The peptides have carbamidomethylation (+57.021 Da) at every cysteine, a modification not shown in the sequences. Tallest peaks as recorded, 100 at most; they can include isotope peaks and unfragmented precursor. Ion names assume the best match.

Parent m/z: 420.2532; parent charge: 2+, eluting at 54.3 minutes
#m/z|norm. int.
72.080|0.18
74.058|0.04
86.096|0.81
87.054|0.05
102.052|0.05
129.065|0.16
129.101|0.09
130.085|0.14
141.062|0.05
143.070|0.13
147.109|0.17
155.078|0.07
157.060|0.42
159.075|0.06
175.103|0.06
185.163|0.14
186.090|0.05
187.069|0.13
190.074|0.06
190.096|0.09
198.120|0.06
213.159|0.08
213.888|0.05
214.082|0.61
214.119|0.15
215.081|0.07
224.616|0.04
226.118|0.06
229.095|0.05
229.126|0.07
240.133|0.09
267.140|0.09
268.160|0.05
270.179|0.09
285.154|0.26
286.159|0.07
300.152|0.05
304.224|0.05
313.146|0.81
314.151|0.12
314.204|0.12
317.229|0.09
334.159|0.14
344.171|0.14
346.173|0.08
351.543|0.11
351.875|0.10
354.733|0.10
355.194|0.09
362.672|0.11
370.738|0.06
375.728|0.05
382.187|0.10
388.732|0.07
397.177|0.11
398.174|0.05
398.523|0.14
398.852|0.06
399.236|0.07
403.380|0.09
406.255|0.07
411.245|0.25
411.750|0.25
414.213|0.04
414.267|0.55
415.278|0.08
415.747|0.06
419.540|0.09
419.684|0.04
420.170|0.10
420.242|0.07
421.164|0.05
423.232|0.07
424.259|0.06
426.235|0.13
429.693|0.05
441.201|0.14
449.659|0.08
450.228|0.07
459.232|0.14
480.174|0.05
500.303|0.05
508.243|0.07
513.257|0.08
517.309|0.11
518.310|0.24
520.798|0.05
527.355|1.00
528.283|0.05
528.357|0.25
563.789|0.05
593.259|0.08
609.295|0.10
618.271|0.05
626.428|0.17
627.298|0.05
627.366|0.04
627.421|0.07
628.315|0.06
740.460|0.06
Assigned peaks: [(414.267, "y4"), (527.355, "y5"), (626.428, "y6"), (740.460, "y8"), (370.738, "y8 2+"), (157.060, "b2"), (214.082, "b3"), (313.146, "b4"), (426.235, "b5"), (129.101, "y1-H2O"), (130.085, "y1-NH3"), (129.065, "a2"), (186.090, "a3"), (285.154, "a4"), (411.245, "precursor-H2O 2+"), (213.159, "internal VL"), (214.119, "internal GGV"), (270.179, "internal GVL"), (72.080, "immonium V"), (86.096, "immonium L/I"), (286.159, "a4 isotope"), (314.151, "b4 isotope"), (411.750, "precursor-H2O 2+ isotope"), (528.357, "y5 isotope")]
Top hit: (+27.99)-AGGVLPGIK - fairly confident
Theoretical neutral mass: 838.4913 Da
Share of listed intensity explained: 53%
Bond coverage: 5 of 8
Observed mass: 838.492 Da

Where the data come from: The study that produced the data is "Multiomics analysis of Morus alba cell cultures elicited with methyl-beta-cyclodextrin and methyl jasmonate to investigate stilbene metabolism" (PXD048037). The material is from Morus alba. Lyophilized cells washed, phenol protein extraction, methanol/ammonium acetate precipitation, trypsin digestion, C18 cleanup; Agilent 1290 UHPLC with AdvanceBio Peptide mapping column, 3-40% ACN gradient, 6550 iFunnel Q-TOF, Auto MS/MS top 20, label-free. The sample: material: suspension culture cells; extract: total protein, phenol extraction, tryptic digest; treatment: control (unelicited); time: 72 h. The protease used was trypsin. Note that the data were acquired on 6550 iFunnel Q-TOF LC/MS with CID fragmentation.